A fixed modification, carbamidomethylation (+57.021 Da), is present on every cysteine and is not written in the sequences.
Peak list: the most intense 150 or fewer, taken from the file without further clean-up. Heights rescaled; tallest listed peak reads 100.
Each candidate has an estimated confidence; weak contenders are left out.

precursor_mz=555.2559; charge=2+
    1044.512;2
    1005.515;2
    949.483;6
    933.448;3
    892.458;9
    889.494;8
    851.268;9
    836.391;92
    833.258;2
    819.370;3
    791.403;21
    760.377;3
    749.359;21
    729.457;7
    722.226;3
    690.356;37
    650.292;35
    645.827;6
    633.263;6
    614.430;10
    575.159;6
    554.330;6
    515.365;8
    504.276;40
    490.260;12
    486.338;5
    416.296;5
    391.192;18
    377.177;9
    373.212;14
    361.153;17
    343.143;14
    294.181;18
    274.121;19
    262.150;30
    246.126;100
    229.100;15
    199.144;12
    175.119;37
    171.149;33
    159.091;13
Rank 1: CLSVCLSDR
Confidence: 0.99
Mods: only the fixed ones
Molecular formula: C43H76N14O16S2
Error: -2.9 ppm
Backbone bonds with an ion: 7 of 8
From protein: Complement C4 (LOC106573398, A0ABM3EVL7)
Location: 1196-1204
Observed mass: 1108.497 Da
Cleavage: one end was not made by the enzyme
Stretches of unproven order: S7-D8
Fragment matches:
175.119 y1
377.177 y3
490.260 y4
650.292 y5
749.359 y6
836.391 y7
949.483 y8
274.121 b2
361.153 b3
633.263 y5-NH3
819.370 y7-NH3
343.143 b3-H2O
246.126 a2

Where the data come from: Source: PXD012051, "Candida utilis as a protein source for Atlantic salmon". Organism of origin: Salmo salar. Sample conditions: material: blood plasma. The proteins underwent trypsin digestion. Instrument | Q Exactive.